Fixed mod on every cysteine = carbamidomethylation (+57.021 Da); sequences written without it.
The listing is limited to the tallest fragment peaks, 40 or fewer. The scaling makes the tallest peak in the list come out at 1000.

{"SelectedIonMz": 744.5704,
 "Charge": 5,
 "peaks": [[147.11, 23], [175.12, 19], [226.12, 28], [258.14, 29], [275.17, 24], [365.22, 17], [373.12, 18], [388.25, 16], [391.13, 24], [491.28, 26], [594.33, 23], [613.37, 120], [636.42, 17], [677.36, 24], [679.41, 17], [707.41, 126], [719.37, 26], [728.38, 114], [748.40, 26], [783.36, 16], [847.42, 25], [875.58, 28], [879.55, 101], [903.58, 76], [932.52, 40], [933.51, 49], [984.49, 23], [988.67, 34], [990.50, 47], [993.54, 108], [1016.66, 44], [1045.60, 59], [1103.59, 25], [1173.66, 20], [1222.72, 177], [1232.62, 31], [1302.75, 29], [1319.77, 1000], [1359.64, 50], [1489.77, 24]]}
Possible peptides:
1) RPGIIVAPVLPGAYQQSHSQGYGYMHQTSVSSM[Oxidation]R, weak
2) RPGIIVAPVLPGAYQQSHSQGYGYM[Oxidation]HQTSVSSMR, very weak
The fragments leave the site open.
Measured neutral mass: 3717.816 Da
Peak identities, assuming the first: y1 175.12; y7 783.36; b6 636.42; b9 903.58; b10 1016.66; y7-CH4SO 719.37; y8-CH4SO 847.42; y9-CH4SO 984.49; a9 875.58; a10 988.67

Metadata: Taxonomy: Homo sapiens. Conditions of this sample: material: kidney glomeruli (laser-microdissected, FFPE biopsy); clinical group: membranous nephropathy. For digestion, trypsin was used. Data acquired on Q Exactive.